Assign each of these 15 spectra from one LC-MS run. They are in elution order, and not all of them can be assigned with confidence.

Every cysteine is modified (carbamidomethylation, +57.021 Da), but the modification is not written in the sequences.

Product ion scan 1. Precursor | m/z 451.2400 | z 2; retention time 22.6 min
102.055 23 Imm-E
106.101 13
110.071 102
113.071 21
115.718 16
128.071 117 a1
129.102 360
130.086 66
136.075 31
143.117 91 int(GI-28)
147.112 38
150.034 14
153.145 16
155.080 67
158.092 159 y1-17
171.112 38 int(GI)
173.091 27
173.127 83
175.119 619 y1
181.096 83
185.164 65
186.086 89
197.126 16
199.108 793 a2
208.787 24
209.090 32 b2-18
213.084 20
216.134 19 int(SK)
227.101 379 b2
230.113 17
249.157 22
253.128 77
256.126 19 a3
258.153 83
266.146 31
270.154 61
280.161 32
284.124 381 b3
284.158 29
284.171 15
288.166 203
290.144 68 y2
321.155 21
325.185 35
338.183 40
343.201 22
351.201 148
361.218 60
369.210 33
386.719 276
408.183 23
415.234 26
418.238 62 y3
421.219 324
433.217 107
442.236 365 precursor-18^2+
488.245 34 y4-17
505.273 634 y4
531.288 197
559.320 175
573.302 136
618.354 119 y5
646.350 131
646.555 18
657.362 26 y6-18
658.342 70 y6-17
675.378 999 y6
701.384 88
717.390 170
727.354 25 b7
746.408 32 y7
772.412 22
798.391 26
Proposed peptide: [+26.0157]-EAGISKDR (fair)
Measured neutral mass: 900.465 Da

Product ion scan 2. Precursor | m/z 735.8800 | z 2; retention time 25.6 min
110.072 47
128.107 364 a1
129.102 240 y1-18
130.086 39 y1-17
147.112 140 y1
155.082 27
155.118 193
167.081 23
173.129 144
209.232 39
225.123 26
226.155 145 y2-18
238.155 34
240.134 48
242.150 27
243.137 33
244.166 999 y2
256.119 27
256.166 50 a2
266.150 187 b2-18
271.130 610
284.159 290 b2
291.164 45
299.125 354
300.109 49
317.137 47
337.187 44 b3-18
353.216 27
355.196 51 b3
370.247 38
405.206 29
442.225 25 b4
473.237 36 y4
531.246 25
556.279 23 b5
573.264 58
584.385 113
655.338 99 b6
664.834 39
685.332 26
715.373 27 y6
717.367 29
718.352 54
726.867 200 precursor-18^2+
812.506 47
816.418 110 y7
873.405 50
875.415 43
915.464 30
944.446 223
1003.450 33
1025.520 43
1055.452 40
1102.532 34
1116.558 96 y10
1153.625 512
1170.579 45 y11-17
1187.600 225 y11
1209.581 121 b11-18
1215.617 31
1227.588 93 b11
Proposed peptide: [+42.0106]-LQASNVTNKNDPK (good)
Protein match: RNA-binding protein Raly (RALY, Q9UKM9)
Measured neutral mass: 1469.745 Da

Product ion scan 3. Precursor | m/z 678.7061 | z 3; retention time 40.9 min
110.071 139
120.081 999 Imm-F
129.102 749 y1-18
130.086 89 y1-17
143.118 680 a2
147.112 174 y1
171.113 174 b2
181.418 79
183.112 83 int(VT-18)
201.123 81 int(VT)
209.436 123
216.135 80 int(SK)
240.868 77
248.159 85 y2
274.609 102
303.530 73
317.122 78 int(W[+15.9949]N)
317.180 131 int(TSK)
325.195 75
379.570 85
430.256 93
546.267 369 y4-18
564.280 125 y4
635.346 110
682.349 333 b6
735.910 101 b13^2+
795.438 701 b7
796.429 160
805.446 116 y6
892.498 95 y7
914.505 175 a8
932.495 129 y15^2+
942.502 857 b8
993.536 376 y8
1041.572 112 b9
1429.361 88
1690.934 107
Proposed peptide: AVPREELFVTSKLW[+15.9949]NTK (fair)
Measured neutral mass: 2033.096 Da

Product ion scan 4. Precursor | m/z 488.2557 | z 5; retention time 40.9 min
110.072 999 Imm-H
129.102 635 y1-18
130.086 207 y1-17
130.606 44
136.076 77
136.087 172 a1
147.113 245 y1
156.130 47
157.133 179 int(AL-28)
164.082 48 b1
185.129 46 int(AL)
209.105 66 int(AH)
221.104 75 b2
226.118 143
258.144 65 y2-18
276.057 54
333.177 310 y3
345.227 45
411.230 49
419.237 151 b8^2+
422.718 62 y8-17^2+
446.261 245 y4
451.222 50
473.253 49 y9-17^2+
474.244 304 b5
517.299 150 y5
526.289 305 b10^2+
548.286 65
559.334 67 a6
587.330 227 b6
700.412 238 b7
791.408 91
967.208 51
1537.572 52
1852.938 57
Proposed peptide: [+26.0157]-HGPVGLLHVDAHTDTTDKALGEK (good)
Protein match: Guanidino acid hydrolase, mitochondrial (AGMAT, Q9BSE5)
Measured neutral mass: 2436.242 Da

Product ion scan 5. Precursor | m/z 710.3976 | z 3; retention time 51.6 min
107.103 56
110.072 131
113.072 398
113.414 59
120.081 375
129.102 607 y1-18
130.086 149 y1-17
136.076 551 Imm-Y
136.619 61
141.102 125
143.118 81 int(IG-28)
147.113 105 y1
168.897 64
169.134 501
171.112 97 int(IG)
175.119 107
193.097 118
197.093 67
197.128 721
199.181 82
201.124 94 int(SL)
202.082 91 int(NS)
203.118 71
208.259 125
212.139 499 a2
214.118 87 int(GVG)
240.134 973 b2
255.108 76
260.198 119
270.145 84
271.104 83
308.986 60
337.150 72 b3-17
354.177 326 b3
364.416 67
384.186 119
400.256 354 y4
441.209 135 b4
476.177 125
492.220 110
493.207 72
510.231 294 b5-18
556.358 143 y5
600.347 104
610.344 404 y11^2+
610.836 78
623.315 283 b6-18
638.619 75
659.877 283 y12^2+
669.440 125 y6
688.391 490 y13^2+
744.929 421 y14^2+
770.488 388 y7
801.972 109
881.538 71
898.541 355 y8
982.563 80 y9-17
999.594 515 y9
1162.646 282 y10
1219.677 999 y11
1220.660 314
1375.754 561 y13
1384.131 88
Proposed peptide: [+26.0157]-VNNSSLIGVGYTQTLRPGVK (good)
Protein match: Non-selective voltage-gated ion channel VDAC2 (VDAC2, P45880)
Measured neutral mass: 2128.171 Da

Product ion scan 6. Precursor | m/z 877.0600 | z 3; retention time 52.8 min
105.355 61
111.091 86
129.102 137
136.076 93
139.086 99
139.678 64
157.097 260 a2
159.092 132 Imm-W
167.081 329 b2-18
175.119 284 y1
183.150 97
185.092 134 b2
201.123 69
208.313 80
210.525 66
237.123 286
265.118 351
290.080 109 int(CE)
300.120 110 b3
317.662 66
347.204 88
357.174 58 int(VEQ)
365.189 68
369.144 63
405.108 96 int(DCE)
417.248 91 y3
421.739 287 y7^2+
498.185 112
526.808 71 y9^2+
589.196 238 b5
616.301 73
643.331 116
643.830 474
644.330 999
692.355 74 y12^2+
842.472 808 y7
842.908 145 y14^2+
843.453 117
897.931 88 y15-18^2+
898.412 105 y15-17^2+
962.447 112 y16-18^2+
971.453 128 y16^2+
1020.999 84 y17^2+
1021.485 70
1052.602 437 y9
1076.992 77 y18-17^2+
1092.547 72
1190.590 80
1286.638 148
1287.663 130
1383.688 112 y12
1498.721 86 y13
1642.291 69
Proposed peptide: [+42.0106]-AADCEVEQWDSDEPIPAKELER (good)
Protein match: Glyoxylate reductase/hydroxypyruvate reductase (GRHPR, Q9UBQ7)
Measured neutral mass: 2628.158 Da

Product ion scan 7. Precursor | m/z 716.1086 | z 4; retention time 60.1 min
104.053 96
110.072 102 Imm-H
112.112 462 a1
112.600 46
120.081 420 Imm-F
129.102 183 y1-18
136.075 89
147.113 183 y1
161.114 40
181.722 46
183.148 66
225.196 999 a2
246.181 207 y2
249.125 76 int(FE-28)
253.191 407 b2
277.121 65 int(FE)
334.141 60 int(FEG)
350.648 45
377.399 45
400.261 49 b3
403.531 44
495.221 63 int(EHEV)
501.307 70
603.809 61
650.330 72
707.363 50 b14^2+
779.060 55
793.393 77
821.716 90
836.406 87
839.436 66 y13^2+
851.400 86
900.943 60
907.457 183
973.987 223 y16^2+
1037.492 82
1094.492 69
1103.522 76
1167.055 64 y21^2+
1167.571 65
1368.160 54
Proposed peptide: [+26.0157]-LLFEGAGSNPGDKTLEDRFFEHEVK (speculative)
Measured neutral mass: 2860.405 Da

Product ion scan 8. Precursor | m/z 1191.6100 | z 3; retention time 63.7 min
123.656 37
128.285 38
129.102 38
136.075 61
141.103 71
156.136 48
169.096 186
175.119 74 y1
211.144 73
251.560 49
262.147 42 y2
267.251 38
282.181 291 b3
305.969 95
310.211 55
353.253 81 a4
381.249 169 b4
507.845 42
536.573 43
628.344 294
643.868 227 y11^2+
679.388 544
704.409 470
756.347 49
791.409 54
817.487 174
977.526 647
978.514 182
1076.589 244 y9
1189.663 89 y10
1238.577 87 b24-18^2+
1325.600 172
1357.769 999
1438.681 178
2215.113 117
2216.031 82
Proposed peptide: LAPVDAVVGESADFECHVTGTQPIKVSWAKDSR as its M+3 isotope (tentative)
Measured neutral mass: 3571.808 Da (M+3 peak)

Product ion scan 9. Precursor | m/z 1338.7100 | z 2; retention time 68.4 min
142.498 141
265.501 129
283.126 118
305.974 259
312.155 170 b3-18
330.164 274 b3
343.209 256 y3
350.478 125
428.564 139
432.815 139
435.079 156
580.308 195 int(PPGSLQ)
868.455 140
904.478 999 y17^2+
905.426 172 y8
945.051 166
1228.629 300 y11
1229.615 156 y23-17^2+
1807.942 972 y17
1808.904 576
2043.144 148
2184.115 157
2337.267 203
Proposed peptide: ISELQPSLPPGSLQPLLSCSLDAPR as its M+1 isotope (tentative)
Measured neutral mass: 2675.405 Da (M+1 peak)

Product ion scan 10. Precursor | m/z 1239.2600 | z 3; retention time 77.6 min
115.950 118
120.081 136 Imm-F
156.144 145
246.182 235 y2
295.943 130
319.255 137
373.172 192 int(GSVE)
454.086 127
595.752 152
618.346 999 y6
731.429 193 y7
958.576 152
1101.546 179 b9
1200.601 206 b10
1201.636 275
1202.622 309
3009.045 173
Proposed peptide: MENFRPNIVVTGCDAFEEDTWDELLIGSVEVK as its M+3 isotope (tentative)
Measured neutral mass: 3714.758 Da (M+3 peak)

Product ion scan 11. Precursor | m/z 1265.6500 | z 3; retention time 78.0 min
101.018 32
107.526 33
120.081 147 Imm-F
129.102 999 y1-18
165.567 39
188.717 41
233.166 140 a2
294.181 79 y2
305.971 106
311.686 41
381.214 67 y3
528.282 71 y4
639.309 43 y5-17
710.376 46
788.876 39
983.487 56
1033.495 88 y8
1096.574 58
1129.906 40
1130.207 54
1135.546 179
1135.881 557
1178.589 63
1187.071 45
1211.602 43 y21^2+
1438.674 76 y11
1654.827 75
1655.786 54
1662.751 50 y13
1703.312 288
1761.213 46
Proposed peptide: FLKPPSSEVLCILGAGVQAYSHYEIFTEQFSFK as its M+2 isotope (tentative) or FLKPPSSEVLCILGAGVQ[+0.9840]AYSHYEIFTEQFSFK as its M+1 isotope (speculative)
Deamidation and a 13C precursor both add about 1 Da.
Measured neutral mass: 3793.928 Da (M+2 peak)

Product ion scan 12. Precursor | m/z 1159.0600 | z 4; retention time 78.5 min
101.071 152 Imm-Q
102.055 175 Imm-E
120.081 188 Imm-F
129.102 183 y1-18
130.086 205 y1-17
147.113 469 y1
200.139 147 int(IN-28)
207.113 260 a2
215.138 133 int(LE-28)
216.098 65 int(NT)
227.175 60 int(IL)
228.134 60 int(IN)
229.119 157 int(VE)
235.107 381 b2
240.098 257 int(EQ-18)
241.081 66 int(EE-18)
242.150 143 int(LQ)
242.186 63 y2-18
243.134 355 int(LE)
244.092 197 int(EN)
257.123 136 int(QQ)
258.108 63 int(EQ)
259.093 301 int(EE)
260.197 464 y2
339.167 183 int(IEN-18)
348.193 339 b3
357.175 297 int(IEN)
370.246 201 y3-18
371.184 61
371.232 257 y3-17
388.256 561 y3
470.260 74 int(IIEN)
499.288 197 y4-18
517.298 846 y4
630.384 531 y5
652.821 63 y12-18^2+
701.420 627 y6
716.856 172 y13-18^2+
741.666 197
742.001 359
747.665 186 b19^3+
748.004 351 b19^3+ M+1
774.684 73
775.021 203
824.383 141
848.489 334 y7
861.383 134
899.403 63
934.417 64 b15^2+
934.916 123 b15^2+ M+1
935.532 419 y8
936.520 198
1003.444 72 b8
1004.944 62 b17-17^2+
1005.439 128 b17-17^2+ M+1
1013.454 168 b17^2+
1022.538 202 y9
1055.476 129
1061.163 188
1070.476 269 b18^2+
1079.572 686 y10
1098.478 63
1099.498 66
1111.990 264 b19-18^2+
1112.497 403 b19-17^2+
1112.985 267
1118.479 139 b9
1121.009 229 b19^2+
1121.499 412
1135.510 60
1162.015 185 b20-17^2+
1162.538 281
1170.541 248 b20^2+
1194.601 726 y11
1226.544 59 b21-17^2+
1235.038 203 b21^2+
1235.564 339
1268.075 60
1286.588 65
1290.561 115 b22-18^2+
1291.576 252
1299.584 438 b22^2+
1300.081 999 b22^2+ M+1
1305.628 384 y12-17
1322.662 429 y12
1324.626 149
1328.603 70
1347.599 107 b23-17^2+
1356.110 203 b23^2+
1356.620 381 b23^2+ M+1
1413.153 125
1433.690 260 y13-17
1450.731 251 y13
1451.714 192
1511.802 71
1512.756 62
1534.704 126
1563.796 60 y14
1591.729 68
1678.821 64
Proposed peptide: SFILEEHM[+15.9949]DKINSCFSANTVEEIIENLQQDGSSFALEQLK as its M+3 isotope (tentative) or SFILEEHM[+15.9949]DKINSCFSANTVEEIIEN[+0.9840]LQQDGSSFALEQLK as its M+2 isotope (speculative) or SFILEEHM[+15.9949]DKIN[+0.9840]SCFSANTVEEIIENLQQDGSSFALEQLK as its M+2 isotope (speculative)
Deamidation and a 13C precursor both add about 1 Da.
Protein match: 3-hydroxyisobutyryl-CoA hydrolase, mitochondrial (HIBCH, Q6NVY1)
Measured neutral mass: 4632.211 Da (M+3 peak)

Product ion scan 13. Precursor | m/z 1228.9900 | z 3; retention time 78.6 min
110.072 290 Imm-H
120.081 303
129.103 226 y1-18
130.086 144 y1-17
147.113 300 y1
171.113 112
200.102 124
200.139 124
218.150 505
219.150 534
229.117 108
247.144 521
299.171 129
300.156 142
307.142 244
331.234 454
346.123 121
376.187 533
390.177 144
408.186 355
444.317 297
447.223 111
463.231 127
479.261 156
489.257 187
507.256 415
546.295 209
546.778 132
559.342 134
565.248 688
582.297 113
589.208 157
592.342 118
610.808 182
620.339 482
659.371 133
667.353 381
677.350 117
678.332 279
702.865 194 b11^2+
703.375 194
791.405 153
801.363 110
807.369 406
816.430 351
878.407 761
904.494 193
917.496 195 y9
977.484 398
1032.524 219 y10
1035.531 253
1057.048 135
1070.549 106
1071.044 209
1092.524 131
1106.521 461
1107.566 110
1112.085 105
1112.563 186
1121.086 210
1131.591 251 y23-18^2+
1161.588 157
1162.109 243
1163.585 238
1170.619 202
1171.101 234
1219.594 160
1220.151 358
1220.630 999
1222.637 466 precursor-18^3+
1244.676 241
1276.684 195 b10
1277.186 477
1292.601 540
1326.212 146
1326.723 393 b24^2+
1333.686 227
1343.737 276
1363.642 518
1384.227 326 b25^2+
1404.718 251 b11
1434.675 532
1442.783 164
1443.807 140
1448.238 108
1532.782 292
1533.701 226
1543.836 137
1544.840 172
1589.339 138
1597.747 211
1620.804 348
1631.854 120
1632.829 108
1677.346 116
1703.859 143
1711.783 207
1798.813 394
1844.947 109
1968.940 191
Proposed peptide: QRDMYRILLSQTTGVAIPLHASSLDDVSLASTPK as its M+1 isotope (tentative)
Measured neutral mass: 3683.948 Da (M+1 peak)

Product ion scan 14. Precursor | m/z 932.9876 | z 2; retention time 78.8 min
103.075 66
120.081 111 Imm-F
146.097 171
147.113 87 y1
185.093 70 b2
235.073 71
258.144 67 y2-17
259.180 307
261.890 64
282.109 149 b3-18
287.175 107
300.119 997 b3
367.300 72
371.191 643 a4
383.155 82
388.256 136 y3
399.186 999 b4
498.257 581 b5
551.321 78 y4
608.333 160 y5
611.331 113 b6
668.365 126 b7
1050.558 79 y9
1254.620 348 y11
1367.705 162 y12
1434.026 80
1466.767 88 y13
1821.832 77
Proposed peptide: [+26.0157]-ASDVVLGFAELEGYLQK (good)
Protein match: Galactose mutarotase (GALM, Q96C23)
Measured neutral mass: 1863.961 Da

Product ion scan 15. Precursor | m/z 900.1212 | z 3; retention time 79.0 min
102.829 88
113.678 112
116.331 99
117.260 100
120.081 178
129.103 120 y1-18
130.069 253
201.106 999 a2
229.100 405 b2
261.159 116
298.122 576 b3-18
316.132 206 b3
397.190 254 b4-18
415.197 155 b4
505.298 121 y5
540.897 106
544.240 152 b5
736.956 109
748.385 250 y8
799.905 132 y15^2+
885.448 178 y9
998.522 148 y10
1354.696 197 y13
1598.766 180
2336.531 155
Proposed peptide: [+26.0157]-AMSVEQLTDVLMNEILHGADGTSIK (tentative)
Measured neutral mass: 2697.342 Da

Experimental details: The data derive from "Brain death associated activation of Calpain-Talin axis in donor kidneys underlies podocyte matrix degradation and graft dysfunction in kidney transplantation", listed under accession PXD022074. The biological source of the sample is Homo sapiens. Experimental condition: run type: fraction series; material: kidney cortex biopsy, pooled; fraction: gel slice 16. Proteins were cut into peptides with trypsin. The experiment used Q Exactive HF as its mass spectrometer.